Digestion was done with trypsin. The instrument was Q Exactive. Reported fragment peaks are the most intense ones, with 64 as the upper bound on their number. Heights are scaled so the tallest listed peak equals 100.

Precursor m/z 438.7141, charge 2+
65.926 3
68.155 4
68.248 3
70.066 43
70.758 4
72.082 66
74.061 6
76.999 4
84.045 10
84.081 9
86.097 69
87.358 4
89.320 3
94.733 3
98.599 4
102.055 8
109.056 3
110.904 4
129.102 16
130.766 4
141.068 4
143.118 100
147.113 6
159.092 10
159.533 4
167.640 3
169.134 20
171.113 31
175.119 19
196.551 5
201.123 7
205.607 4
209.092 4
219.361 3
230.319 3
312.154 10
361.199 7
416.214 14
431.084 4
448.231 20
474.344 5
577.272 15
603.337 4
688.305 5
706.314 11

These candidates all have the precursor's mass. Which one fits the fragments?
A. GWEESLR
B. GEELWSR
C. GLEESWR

It is C, GLEESWR. Matched b and y ions per candidate: 1 for A, 2 for B and 6 for C.

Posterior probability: 0.99
Labelled peaks: 84.045 is imm E-H2O; 86.097 is imm L/I; 102.055 is imm E; 143.118 is a2; 159.092 is imm W; 171.113 is b2; 175.119 is y1; 361.199 is y2; 448.231 is y3; 577.272 is y4; 688.305 is y5-H2O; 706.314 is y5